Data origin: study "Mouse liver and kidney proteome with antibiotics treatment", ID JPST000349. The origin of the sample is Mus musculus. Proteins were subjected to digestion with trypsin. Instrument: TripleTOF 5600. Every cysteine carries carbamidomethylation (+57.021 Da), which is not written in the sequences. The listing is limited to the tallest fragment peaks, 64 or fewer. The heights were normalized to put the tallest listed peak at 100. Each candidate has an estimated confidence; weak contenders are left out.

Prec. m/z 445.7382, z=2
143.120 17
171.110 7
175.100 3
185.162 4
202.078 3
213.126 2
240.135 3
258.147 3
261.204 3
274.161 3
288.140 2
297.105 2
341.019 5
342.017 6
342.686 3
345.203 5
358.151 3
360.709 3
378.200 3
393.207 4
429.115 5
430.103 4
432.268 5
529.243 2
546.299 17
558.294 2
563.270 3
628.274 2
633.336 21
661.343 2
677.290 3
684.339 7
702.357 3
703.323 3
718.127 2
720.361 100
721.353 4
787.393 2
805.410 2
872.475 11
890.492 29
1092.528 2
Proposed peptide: GLSSNSAVR
Confidence: fairly high
Monoisotopic mass: 889.4617 Da; Error: +0.1 ppm; Bond coverage: 3 of 8; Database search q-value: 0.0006; Organism: Mus musculus; Residues whose order the peaks leave open: G1-L2, N5-R9
Peak annotations:
a2	143.12
b2	171.11
b3-H2O	240.14
b3	258.15
y5	546.30
y6	633.34
y7-H2O	702.36
y7	720.36